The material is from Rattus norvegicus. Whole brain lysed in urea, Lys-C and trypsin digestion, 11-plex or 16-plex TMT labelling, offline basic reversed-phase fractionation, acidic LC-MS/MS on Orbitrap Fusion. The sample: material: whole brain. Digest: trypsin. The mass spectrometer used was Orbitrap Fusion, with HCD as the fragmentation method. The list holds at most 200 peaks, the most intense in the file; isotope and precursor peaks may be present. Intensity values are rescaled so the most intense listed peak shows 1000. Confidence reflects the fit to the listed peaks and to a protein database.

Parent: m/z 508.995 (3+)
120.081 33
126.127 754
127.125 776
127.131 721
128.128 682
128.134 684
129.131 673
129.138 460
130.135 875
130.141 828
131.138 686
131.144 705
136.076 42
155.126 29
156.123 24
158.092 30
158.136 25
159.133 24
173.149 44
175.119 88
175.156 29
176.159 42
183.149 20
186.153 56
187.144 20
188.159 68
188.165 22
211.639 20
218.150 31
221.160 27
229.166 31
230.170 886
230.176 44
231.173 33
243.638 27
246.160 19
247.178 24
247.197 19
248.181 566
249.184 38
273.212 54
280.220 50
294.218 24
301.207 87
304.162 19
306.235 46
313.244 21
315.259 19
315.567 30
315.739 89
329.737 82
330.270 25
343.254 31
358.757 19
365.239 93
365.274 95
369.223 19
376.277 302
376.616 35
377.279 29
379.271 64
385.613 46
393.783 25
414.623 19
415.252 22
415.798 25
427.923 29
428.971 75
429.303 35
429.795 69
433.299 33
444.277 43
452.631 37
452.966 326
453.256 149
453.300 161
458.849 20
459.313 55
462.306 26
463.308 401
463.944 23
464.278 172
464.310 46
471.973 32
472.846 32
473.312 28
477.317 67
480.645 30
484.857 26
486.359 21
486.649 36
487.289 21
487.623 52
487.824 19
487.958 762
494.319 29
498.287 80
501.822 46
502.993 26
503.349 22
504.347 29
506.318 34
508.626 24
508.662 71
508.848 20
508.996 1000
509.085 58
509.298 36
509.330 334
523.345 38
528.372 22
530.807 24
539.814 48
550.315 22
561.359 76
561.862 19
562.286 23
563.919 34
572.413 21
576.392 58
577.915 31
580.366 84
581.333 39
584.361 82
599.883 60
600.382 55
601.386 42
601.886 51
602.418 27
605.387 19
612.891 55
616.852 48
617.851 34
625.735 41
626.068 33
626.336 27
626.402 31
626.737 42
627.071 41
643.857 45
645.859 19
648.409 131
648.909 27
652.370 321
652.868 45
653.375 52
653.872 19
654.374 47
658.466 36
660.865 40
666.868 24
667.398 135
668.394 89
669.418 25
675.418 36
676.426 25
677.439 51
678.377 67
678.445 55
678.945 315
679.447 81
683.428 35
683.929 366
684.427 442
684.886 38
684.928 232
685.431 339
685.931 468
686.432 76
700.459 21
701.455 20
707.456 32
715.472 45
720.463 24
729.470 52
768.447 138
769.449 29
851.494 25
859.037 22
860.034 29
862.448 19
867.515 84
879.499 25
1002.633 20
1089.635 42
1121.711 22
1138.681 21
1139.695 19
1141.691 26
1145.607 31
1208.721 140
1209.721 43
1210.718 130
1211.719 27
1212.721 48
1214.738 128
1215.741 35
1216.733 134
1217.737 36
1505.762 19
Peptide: (tmt)-AK(tmt)VTSGFK(tmt)
P(correct): 0.90
Other possibilities: none in contention
Mods: a TMT 6/10/11-plex tag on the N-terminus, a TMT 6/10/11-plex tag on K2 and a TMT 6/10/11-plex tag on K8
Molecular formula: C62[13C]12H124N13[15N]3O17
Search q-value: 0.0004
Taxon: Rattus norvegicus
Fragment annotation:
- y1 +K(tmt), 376.277
- y2 +F, 523.345
- y3 +G, 580.366
- y4 +S, 667.398
- y5 +T, 768.447
- y6 +V, 867.515
- y7++ +K(tmt), 612.891
- b1 +(tmt)-A, 301.207
- b2 +K(tmt), 658.466
- b2++, 329.737
- b3++ +V, 379.271
- b4++ +T, 429.795
- b5++ +S, 473.312
- b6 +G, 1002.633
- b6++, 501.822
- y2-NH3, 506.318
- a1, 273.212
- prec-H2O+++, 502.993
- prec+++, 508.996
- F immonium, 120.081
- tag ion, 230.170
- reporter ion, 126.127
- reporter ion, 127.125
- reporter ion, 127.131
- reporter ion, 128.128
- reporter ion, 128.134
- reporter ion, 129.131
- reporter ion, 129.138
- reporter ion, 130.135
- reporter ion, 130.141
- reporter ion, 131.138
- reporter ion, 131.144
- tag ion M+1, 231.173
- y1 M+1, 377.279
- prec+++ M+1, 509.330
- y5 M+1, 769.449